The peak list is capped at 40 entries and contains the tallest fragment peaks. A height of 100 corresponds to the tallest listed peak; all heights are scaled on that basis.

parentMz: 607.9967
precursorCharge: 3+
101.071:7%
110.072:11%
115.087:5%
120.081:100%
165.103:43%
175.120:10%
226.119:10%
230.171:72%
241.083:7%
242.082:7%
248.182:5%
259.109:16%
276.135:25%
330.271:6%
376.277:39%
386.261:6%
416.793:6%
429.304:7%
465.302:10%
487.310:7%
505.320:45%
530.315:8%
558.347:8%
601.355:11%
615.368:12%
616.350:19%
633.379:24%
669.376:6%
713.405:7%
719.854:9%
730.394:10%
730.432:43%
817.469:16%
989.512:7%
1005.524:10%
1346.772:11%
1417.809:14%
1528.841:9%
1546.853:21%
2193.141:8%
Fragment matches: 376.277 [y1], 505.320 [y2], 633.379 [y3], 730.432 [y4], 817.469 [y5], 989.512 [y7], 1346.772 [y8], 1417.809 [y9], 1546.853 [y10], 276.135 [b2], 1005.524 [b7], 487.310 [y2-H2O], 615.368 [y3-H2O], 616.350 [y3-NH3], 713.405 [y4-NH3], 1528.841 [y10-H2O], 259.109 [b2-NH3], 226.119 [internal PQ], 429.304 [internal AK(tmt)], 530.315 [internal K(tmt)GD], 558.347 [internal EAK(tmt)], 601.355 [internal AK(tmt)GD], 101.071 [imm Q], 120.081 [imm F], 230.171 [tag ion]
Best hit: FQEAK(tmt)GDSPQEK(tmt) (near certain)
Chemical formula: C74[13C]8H130N18[15N]2O26
Taxon: Homo sapiens
Order not shown by the fragments: F1-Q2, G6-D7

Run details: Sample source (organism): Homo sapiens. Sample conditions: strain: iPSC line with NKX2-1 GFP and SFTPC tdTomato reporters; material: iPSC-derived alveolar epithelial type 2 cells; genotype: doxycycline-inducible KRAS G12D in AAVS1; extract: whole proteome; tmt mix: doxycycline vs vehicle. Digested with trypsin. Measured on Q Exactive HF-X. Processing: isotope clusters collapsed and converted to charge 1; other peaks left as measured.